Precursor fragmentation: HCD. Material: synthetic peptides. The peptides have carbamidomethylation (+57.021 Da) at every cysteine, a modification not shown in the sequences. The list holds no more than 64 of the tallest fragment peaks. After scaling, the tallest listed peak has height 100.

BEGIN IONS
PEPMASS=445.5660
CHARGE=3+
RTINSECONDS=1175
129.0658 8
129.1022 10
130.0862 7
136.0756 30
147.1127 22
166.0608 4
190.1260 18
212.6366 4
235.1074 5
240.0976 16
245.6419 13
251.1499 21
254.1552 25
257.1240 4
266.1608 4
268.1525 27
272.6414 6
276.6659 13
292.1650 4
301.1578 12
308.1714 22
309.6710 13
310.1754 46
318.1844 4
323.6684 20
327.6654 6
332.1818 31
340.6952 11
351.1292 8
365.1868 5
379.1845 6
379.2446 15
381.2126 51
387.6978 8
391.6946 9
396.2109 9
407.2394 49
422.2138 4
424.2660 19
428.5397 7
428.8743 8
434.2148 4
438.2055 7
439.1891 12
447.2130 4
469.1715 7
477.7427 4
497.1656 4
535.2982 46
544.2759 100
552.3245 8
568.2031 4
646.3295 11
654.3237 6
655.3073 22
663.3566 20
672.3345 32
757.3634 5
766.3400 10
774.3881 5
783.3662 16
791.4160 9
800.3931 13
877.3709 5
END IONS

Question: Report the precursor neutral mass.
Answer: Neutral mass: 1333.676 Da; formula: (m/z − 1.00728) × 3.

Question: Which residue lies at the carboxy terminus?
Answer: The residue is lysine (K).

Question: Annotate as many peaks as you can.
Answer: 147.1127 (y1 +K); 310.1754 (y2 +Y); 381.2126 (y3 +A); 544.2759 (y4 +Y); 272.6414 (y4++); 672.3345 (y5 +Q); 800.3931 (y6 +Q); 251.1499 (b2 +IH); 308.1714 (b3 +G); 407.2394 (b4 +V); 535.2982 (b5 +Q); 268.1525 (b5++); 663.3566 (b6 +Q); 332.1818 (b6++); 791.4160 (b7 +Q); 396.2109 (b7++); 477.7427 (b8++ +Y); 129.1022 (y1-H2O); 130.0862 (y1-NH3); 292.1650 (y2-H2O); 655.3073 (y5-NH3); 783.3662 (y6-NH3); 646.3295 (b6-NH3); 323.6684 (b6-NH3++); 774.3881 (b7-NH3); 387.6978 (b7-NH3++); 379.2446 (a4); 235.1074 (int. YA); 257.1240 (int. QQ); 422.2138 (int. HGVQ); 136.0756 (Y immonium)

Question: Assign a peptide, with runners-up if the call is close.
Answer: IHGVQQQYAYK 0.99

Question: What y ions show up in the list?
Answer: y1, y2, y3, y4, y5 and y6.

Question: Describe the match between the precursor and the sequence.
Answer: Theoretical m/z 445.5666; mass error -1.3 ppm.

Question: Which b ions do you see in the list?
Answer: b2, b3, b4, b5, b6, b7 and b8.

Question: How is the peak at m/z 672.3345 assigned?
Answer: m/z 672.3345 is y5: the last 5 residues (QYAYK), charge 1+.